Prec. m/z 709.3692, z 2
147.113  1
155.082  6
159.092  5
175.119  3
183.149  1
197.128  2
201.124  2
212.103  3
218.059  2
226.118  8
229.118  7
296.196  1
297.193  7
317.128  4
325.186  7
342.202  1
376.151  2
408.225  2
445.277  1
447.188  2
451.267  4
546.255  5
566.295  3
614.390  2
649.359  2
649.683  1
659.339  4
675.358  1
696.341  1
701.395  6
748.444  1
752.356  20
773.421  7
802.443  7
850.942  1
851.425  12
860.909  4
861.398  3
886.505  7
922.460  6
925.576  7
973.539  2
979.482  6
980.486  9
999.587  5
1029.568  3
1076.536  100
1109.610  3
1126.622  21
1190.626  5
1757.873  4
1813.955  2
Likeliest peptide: IDIPGAVGEDYIR - 0.99
Modified residues: none; Elemental formula: C63H100N16O21; Calculated mass: 1416.7249 Da; Cleavages seen: 9 of 12; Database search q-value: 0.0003; Source protein: small monomeric GTPase (NEMVEDRAFT_v1g234402, A7RS05); Observed mass: 1416.724 Da; Residues whose order the peaks leave open: I1-D2, G8-E9, Y11-I12
Fragment assignments: 155.08 PG internal, 175.12 y1+, 201.12 a2+, 226.12 PGA internal, 229.12 b2+, 325.19 PGAV internal, 342.20 b3+, 451.27 y3+, 566.30 y4+, 752.36 y6+, 851.43 y7+, 922.46 y8+, 979.48 y9+, 1076.54 y10+

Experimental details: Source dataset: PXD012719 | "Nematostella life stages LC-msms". The origin of the sample is Nematostella vectensis. Cleavage enzyme: trypsin. MS used: Q Exactive. Peaks come from MaxQuant's processed lists, in which most multiply charged fragments are given as 1+.